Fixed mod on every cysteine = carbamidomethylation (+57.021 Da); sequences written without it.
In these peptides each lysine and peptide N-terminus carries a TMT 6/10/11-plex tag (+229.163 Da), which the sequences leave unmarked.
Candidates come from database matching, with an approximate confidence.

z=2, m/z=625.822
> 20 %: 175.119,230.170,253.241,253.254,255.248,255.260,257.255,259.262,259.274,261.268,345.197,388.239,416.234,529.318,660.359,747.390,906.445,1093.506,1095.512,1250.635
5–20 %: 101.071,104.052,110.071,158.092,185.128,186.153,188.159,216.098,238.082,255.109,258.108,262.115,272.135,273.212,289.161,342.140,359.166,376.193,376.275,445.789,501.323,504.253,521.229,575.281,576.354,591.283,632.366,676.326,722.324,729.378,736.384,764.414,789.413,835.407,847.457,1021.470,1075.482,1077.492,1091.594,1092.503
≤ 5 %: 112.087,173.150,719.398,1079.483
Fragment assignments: imm(Q) at 101.071, imm(M) at 104.052, imm(R-NH3) at 112.087, y1-NH3+ at 158.092, y1+ at 175.119, cleaved tag at 230.170, y2-NH3+ at 272.135, y2+ at 289.161, b1+ at 345.197, y3-NH3+ at 359.166, y3+ at 376.193, a2+ at 388.239, b2+ at 416.234, a3+ at 501.323, y4+ at 504.253, b3+ at 529.318, y5+ at 591.283, a4+ at 632.366, b4+ at 660.359, a5+ at 719.398, y6+ at 722.324, b5-H2O+ at 729.378, b5+ at 747.390, y7+ at 835.407, y8+ at 906.445, precursor+ at 1250.635
Candidates:
1. DAIMSQSNR - confident
Modifications: only the fixed ones; Chemical formula: C47[13C]4H88N15[15N]O18S; Intensity explained: 39%; Cleavages seen: 8 of 8; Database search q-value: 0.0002; Species: Mytilus galloprovincialis; Precursor neutral mass: 1249.629 Da

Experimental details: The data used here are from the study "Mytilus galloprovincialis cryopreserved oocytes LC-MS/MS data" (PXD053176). organism=Mytilus galloprovincialis. Protein extraction, acetone precipitation, TCEP reduction, iodoacetamide alkylation, trypsin digestion, TMT10plex labelling, multiplexing and pre-fractionation into 8 fractions; LC-ESI-MS/MS on an LTQ Orbitrap Elite. Conditions of this sample: material: oocytes; multiplexed conditions: seawater control, DMSO 1.5 M, ethylene glycol 1.5 M, each cryoprotectant with flash freezing or monitored slow freezing; fraction: 3. Proteins were digested with trypsin. Instrument of acquisition: LTQ Orbitrap Elite.